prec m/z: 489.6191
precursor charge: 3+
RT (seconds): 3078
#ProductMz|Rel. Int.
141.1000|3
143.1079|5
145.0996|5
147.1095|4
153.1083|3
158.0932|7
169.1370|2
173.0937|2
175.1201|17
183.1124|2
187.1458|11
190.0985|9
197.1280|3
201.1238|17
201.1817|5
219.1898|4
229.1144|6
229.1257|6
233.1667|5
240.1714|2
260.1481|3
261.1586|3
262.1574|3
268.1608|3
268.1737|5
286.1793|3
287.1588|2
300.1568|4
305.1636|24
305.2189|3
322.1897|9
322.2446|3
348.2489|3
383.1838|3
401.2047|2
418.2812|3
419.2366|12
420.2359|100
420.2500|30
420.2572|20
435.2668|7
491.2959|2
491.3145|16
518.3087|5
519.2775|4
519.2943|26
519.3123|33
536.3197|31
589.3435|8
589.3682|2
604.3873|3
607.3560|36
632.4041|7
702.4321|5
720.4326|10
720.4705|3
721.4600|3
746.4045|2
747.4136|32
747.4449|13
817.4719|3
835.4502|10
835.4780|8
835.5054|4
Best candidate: (+304.21)-DVLDIATIFR
Certainty: 0.99
Modified residues: an iTRAQ 8-plex tag on the N-terminus; Theoretical neutral mass: 1465.8447 Da; Explained intensity: 69%; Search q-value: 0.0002; Precursor neutral mass: 1465.835 Da; Residues whose order the peaks leave open: none
Marked peaks:
145.0996  int AT-CO
158.0932  y1-NH3
173.0937  int AT
175.1201  y1
201.1238  int LD-CO
229.1144  int LD
233.1667  int IF-CO
260.1481  y4-NH3^2
261.1586  int IF
268.1608  int IAT-H2O
286.1793  int IAT
300.1568  int DIA
305.1636  y2-NH3
322.1897  y2
401.2047  int DIAT
420.2359  b1
435.2668  y3
491.3145  a2
518.3087  y4-H2O
519.2943  y4-NH3
519.3123  b2
536.3197  y4
589.3435  y5-H2O
604.3873  a3
607.3560  y5
632.4041  b3
702.4321  y6-H2O
720.4326  y6
747.4136  b4
817.4719  y7-H2O
835.4780  y7

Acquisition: organism=Arachis hypogaea. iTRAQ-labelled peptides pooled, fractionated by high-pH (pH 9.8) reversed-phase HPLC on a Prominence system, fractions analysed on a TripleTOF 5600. Sample details: run type: fraction series; material: shell; extract: high-pH reversed-phase peptide fraction; itraq channels: mixed treatment conditions. Digestion enzyme: trypsin. The spectra were recorded on TripleTOF 5600.